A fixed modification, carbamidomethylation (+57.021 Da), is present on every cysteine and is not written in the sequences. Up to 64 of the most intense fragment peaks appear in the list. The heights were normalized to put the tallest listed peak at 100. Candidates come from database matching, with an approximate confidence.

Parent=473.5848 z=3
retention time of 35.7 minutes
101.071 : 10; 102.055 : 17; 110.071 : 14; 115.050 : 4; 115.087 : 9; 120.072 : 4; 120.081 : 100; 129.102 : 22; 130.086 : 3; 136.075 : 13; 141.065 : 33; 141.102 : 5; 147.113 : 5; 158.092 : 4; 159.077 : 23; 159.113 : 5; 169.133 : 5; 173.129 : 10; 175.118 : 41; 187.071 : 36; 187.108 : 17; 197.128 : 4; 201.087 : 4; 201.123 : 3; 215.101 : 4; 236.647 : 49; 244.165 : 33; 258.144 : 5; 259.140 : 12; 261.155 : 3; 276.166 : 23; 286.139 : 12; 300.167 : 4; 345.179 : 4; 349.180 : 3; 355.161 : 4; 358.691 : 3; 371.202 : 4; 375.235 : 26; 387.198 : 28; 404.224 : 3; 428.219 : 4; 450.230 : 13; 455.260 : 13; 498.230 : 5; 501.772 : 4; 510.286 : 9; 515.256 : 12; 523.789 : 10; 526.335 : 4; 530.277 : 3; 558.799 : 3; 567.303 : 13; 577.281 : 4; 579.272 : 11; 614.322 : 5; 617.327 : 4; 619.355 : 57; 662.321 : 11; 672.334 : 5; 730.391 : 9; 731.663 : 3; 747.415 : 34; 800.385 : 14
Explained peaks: imm Q 101.071 | imm F 120.081 | y1-NH3+ 158.092 | a2+ 159.077 | int(VS-CO) 159.113 | int(PV-CO) 169.133 | int(VT-CO) 173.129 | y1+ 175.118 | b2+ 187.071 | int(VS) 187.108 | int(PV) 197.128 | int(VT) 201.123 | int(DV) 215.101 | y4++ 236.647 | a3+ 258.144 | y2-NH3+ 259.140 | y2+ 276.166 | b3+ 286.139 | int(GK(gg)) 300.167 | b4-H2O+ 355.161 | int(K(gg)Q) 371.202 | y3+ 375.235 | int(SGK(gg)) 387.198 | y4-NH3+ 455.260 | int(SGK(gg)Q) 515.256 | y8++ 523.789 | y9++ 567.303 | y5+ 619.355 | b6+ 672.334 | y6-NH3+ 730.391 | y6+ 747.415 | b7+ 800.385
ID: ADVSGK(gg)QFPVTR
Probability: 99%
Modifications: a diglycine remnant of ubiquitin on K6
Formula: C61H99N19O20
Monoisotopic mass: 1417.7314 Da
Explained intensity: 69%
Backbone bonds with an ion: 9 of 11
Measured neutral mass: 1417.733 Da
Cleavage: one end was not made by the enzyme
Order taken from the database: A1-D2, G5-K6

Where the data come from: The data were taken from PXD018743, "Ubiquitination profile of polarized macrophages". The sample analysed here came from Mus musculus. The sample: material: macrophages; treatment: interleukin-4; extract: K-ε-GG ubiquitin remnant peptide enrichment. The digesting enzyme was trypsin. Precursors were fragmented using HCD; instrument: Q Exactive.